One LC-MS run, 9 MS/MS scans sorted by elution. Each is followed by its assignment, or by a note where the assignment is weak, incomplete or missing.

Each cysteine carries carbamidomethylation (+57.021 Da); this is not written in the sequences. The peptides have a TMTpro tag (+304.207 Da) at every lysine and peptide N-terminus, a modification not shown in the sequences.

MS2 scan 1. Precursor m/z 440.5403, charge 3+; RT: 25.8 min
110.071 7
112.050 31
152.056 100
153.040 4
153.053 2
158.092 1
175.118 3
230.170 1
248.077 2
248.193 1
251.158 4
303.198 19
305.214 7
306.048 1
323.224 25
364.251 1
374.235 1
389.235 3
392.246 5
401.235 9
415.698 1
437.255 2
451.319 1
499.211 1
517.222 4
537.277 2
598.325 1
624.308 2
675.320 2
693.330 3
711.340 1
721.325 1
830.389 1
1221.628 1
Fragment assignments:
  175.118 y1 +R
  537.277 y4 +SQF
  624.308 y5 +S
  392.246 b1 +S
  158.092 y1-NH3
  693.330 y6-H3PO4
  830.389 y7-H3PO4
  415.698 y7-H3PO4++
  598.325 b3-H3PO4
  364.251 a1
  110.071 imm H
  305.214 whole tag
Candidates:
  SHS(ph)SSQFR, 0.85
  another sequence or form, 0.15
Modified residues: phosphorylation on S3; Elemental formula: C46[13C]7H84N15[15N]2O20P; Matched intensity: 14%

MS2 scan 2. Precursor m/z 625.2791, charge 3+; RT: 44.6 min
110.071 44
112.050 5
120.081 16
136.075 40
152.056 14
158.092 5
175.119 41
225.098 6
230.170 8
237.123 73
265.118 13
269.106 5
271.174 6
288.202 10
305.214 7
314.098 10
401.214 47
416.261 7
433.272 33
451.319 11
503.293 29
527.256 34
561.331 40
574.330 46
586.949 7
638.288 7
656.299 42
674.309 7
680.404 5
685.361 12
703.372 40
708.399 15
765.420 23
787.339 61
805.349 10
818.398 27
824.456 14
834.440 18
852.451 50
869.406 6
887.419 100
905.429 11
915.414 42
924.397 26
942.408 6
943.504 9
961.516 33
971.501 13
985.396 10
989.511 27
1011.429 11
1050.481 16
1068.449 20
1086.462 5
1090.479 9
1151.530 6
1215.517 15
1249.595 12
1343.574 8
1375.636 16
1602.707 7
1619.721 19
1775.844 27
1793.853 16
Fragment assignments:
  175.119 y1 +R
  401.214 y3 +PE
  433.272 b1 +Q
  561.331 b2 +Q
  708.399 b3 +F
  765.420 b4 +G
  852.451 b5 +S
  989.511 b6 +H
  1249.595 b8 +ME
  158.092 y1-NH3
  527.256 y5-H3PO4
  656.299 y6-H3PO4
  787.339 y7-H3PO4
  924.397 y8-H3PO4
  1011.429 y9-H3PO4
  1068.449 y10-H3PO4
  1215.517 y11-H3PO4
  1343.574 y12-H3PO4
  834.440 b5-H2O
  971.501 b6-H2O
  1375.636 b10-H3PO4
  680.404 a3
  824.456 a5
  961.516 a6
  225.098 internal SH
  269.106 internal HM
  110.071 imm H
  120.081 imm F
  305.214 whole tag
Candidates:
  QQFGSHMEGS(ph)PER, 0.99
Modified residues: phosphorylation on S10; Elemental formula: C69[13C]7H118N21[15N]2O28PS; Matched intensity: 51%

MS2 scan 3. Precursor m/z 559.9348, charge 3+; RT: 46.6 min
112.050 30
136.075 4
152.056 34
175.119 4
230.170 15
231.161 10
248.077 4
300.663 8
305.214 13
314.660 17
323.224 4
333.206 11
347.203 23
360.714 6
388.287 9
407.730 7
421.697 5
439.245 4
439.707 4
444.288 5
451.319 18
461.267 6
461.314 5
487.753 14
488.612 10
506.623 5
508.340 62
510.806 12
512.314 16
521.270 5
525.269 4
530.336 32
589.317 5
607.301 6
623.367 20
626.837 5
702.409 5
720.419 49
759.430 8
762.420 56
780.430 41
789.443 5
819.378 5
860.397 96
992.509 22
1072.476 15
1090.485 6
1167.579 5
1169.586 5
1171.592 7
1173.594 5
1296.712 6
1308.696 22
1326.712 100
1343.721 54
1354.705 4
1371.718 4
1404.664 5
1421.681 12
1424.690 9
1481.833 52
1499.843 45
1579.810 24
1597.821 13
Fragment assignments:
  451.319 y1 +K
  508.340 y2 +G
  623.367 y3 +D
  720.419 y4 +P
  360.714 y4++
  461.314 b1 +R
  231.161 b1++
  314.660 b2++ +S(ph)
  702.409 y4-H2O
  789.443 y5-H3PO4
  530.336 b2-H3PO4
  347.203 b3-H3PO4++
  860.397 b4-H3PO4
  1072.476 b6-H3PO4
  136.075 imm Y
  305.214 whole tag
Candidates:
  RS(ph)YS(ph)PDGK, 0.99
Modified residues: phosphorylation on S2 and phosphorylation on S4; Elemental formula: C54[13C]14H112N14[15N]4O26P2; Matched intensity: 34%

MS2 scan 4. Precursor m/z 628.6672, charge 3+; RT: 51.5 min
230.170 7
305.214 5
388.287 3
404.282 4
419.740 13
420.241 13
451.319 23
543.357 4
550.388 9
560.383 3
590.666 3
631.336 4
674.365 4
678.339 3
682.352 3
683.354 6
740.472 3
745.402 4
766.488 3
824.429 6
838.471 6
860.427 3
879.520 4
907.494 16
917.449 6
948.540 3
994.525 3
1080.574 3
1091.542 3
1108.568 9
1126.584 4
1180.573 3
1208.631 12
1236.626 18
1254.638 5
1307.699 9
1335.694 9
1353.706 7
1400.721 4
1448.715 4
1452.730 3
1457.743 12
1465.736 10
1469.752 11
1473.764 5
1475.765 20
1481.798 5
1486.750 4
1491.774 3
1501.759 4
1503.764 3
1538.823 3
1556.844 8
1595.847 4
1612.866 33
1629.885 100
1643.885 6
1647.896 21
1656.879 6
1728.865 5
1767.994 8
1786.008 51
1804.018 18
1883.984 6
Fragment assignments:
  451.319 y1 +K
  550.388 y2 +V
  879.520 y5 +SNQ
  404.282 b1 +V
  560.383 b2 +R
  838.471 b4 +YD
  419.740 b4++
  948.540 y6-H3PO4
  543.357 b2-NH3
  907.494 b5-H3PO4
  994.525 b6-H3PO4
  1108.568 b7-H3PO4
  1236.626 b8-H3PO4
  1335.694 b9-H3PO4
  1883.984 precursor
  305.214 whole tag
  420.241 b4++ isotope
Candidates:
  VRYDS(ph)SNQVK, 0.95
Modified residues: phosphorylation on S5; Elemental formula: C66[13C]14H133N18[15N]4O27P; Matched intensity: 25%

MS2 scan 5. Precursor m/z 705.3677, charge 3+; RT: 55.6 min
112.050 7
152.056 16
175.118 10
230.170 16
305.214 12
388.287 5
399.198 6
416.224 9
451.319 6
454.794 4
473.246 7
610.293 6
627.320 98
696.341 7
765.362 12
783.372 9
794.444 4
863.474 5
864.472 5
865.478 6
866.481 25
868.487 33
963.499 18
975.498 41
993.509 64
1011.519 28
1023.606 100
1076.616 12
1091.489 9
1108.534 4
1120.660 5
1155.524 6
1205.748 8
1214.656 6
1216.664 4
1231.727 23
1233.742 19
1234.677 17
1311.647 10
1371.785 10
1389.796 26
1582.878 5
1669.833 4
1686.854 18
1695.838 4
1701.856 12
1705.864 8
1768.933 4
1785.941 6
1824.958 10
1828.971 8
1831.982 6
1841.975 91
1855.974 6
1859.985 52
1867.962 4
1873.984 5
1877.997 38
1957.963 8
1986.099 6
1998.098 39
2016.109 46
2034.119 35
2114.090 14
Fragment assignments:
  175.118 y1 +R
  416.224 y4 +PGS
  473.246 y5 +G
  627.320 y7 +PG
  1091.489 y11
  454.794 b3++ +GNK
  1023.606 b4 +D
  1120.660 b5 +P
  1233.742 b6 +L
  399.198 y4-NH3
  610.293 y7-NH3
  696.341 y8-H3PO4
  783.372 y9-H3PO4
  993.509 y11-H3PO4
  1108.534 y12-H3PO4
  1389.796 b8-H3PO4
  1205.748 a6
  2114.090 precursor
  305.214 whole tag
Candidates:
  GNKDPLSS(ph)PGGPGSR, 0.90
  GNKDPLS(ph)SPGGPGSR, 0.05
The site of the modification is ambiguous.
Modified residues: phosphorylation on S8; Elemental formula: C74[13C]14H147N22[15N]4O31P; Matched intensity: 36%

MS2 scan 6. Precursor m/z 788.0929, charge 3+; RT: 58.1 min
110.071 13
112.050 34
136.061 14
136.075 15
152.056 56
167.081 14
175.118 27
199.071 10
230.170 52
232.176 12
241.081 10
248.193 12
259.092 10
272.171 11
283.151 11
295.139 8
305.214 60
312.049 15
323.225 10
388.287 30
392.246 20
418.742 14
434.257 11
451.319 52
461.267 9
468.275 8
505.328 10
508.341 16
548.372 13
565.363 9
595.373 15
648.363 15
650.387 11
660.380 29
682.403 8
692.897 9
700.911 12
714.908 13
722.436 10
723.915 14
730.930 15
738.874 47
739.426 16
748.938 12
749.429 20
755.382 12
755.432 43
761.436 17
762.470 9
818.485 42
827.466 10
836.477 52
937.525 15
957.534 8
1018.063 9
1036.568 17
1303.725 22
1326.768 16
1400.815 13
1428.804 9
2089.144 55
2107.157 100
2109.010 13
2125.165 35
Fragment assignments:
  451.319 y1 +K
  508.341 y2 +G
  595.373 y3 +S
  682.403 y4 +S
  739.426 y5 +G
  836.477 y6 +P
  418.742 y6++
  937.525 y7 +T
  392.246 b1 +S
  461.267 b2-H3PO4
  1428.804 b11-H3PO4
  714.908 b11-H3PO4++
  755.382 b11-NH3++
  755.432 precursor-H3PO4+++
  305.214 whole tag
Candidates:
  SS(ph)QVRPVSTVTPGSSGK, 0.75
  SSQVRPVS(ph)TVTPGSSGK, 0.15
  SSQVRPVST(ph)VTPGSSGK, 0.05
The site of the modification is ambiguous.

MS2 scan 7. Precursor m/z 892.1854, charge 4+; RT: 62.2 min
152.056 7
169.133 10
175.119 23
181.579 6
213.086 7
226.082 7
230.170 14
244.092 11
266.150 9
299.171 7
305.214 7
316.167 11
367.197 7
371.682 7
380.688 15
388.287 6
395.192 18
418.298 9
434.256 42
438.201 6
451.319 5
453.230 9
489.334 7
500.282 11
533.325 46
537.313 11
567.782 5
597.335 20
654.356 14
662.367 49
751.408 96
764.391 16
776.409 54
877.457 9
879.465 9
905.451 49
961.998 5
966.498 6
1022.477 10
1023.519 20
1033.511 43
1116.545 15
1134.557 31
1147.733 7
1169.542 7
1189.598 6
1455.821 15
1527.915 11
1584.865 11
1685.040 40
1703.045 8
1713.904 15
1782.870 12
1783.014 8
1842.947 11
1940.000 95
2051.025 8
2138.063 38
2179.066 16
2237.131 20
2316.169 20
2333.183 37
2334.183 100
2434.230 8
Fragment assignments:
  175.119 y1 +R
  500.282 y4 +PVE
  597.335 y5 +P
  299.171 y5++
  654.356 y6 +G
  751.408 y7 +P
  879.465 y8 +Q
  966.498 y9 +S
  1023.519 y10 +G
  1455.821 y11 +K
  1584.865 y12 +E
  1713.904 y13 +E
  1842.947 y14 +E
  1940.000 y15 +P
  434.256 b1 +E
  533.325 b2 +V
  662.367 b3 +E
  776.409 b4 +N
  905.451 b5 +E
  1033.511 b6 +Q
  1134.557 b7 +T
  961.998 y15-NH3++
  2051.025 y16-H2O
  2138.063 y17-H3PO4
  2237.131 y18-H3PO4
  2334.183 y19-H3PO4
  1116.545 b7-H2O
  877.457 a5
  226.082 internal EN-H2O
  244.092 internal EN
  305.214 whole tag
Candidates:
  EVENEQTPVS(ph)EPEEEKGSQPGPPVER, 0.99
Modified residues: phosphorylation on S10; Elemental formula: C136[13C]14H240N35[15N]4O58P; Matched intensity: 70%

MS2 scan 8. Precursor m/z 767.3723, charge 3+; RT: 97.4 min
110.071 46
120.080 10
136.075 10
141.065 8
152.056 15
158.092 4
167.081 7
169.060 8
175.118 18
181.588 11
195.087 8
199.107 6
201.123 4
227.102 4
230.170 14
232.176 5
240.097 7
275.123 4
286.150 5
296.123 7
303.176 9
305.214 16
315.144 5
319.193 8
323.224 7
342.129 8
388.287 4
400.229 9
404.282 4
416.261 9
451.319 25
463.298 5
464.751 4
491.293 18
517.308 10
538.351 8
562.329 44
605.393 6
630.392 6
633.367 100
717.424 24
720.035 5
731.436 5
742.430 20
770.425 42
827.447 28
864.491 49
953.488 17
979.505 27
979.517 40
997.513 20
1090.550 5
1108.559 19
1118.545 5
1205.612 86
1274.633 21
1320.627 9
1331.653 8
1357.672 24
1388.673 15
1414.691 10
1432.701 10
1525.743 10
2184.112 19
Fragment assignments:
  175.118 y1 +R
  303.176 y3 +GA
  416.261 y4 +L
  517.308 y5 +T
  630.392 y6 +L
  717.424 y7 +S
  864.491 y8 +F
  979.517 y9 +D
  1108.559 y10 +E
  1205.612 y11 +P
  491.293 b1 +W
  562.329 b2 +A
  633.367 b3 +A
  770.425 b4 +H
  827.447 b5 +G
  464.751 b6++ +T
  158.092 y1-NH3
  286.150 y3-NH3
  1090.550 y10-H2O
  1274.633 y12-H3PO4
  1432.701 y14-H3PO4
  997.513 b7-H3PO4
  463.298 a1
  742.430 a4
  195.087 internal HG
  199.107 internal PE-CO
  201.123 internal SL
  227.102 internal PE
  342.129 internal PED
  110.071 imm H
  120.080 imm F
  305.214 whole tag
Candidates:
  WAAHGTS(ph)PEDFSLTLGAR, 0.99
Modified residues: phosphorylation on S7; Elemental formula: C93[13C]7H152N25[15N]2O33P; Matched intensity: 68%

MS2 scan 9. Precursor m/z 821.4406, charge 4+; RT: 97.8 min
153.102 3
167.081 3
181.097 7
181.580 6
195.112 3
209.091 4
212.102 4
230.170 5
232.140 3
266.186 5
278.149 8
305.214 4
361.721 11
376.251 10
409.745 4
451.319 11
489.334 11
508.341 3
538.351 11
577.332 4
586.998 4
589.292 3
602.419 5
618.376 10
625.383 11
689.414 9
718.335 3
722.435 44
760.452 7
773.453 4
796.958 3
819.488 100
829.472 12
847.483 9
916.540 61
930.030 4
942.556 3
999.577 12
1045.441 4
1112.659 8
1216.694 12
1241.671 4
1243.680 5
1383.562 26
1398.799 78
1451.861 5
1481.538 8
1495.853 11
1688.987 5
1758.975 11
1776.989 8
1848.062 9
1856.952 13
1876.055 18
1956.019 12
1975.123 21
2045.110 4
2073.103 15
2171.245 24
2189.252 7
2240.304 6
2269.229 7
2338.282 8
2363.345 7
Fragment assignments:
  451.319 y1 +K
  538.351 y2 +S
  625.383 y3 +S
  722.435 y4 +P
  361.721 y4++
  819.488 y5 +P
  916.540 y6 +P
  376.251 b1 +A
  489.334 b2 +I
  602.419 b3 +L
  1216.694 b8
  2073.103 b16
  999.577 y7-H3PO4
  1112.659 y8-H3PO4
  1688.987 y14-H3PO4
  1398.799 b10-H3PO4
  1495.853 b11-H3PO4
  1776.989 b14-H3PO4
  1856.952 b14-H2O
  1876.055 b15-H3PO4
  1956.019 b15-H2O
  1975.123 b16-H3PO4
  2269.229 b18-H3PO4
  2045.110 a16
  195.112 internal PP
  577.332 internal PPPSVV
  305.214 whole tag
Candidates:
  AILSEQNRIS(ph)PPPSVVLT(ph)PPPSSK, 0.98
Modified residues: phosphorylation on S10 and phosphorylation on T18; Elemental formula: C128[13C]14H240N32[15N]4O47P2; Matched intensity: 67%

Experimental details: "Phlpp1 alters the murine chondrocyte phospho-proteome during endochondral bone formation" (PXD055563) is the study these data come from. Sample source (organism): Mus musculus. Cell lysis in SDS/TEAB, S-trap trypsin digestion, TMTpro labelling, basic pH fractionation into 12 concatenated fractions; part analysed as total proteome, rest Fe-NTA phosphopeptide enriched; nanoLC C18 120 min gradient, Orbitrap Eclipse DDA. The sample: material: chondrocytes; extract: phosphopeptide enriched (Fe-NTA); fraction: 01. Enzyme: trypsin.